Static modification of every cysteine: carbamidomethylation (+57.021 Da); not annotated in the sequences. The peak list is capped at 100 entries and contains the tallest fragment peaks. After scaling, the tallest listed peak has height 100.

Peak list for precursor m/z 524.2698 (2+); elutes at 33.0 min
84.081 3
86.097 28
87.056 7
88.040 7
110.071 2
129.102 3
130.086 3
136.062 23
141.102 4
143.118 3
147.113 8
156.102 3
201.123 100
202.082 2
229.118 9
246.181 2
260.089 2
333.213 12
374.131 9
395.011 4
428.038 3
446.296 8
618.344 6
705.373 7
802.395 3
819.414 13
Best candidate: DINSGDISVK
Reliability: high
Mods: none
Molecular formula: C43H74N12O18
Theoretical neutral mass: 1046.5244 Da
Precursor mass error: +0.6 ppm
Peak annotations: 201.123: a2, 86.097: Imm-L/I, 819.414: y8, 333.213: y3, 229.118: b2, 374.131: internal NSGD, 147.113: y1, 446.296: y4, 88.040: a1, 705.373: y7, 87.056: Imm-N, 618.344: y6, 802.395: y8-NH3, 129.102: y1-H2O, 130.086: y1-NH3, 84.081: Imm-K-NH3, 202.082: internal NS, 260.089: internal SGD, 246.181: y2

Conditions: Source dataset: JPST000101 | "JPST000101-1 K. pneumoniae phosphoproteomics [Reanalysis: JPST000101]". The sample originates from Klebsiella pneumoniae. Recorded for this sample: extract: phosphopeptide enrichment. The peptides result from digestion with trypsin. Instrument = TripleTOF 5600.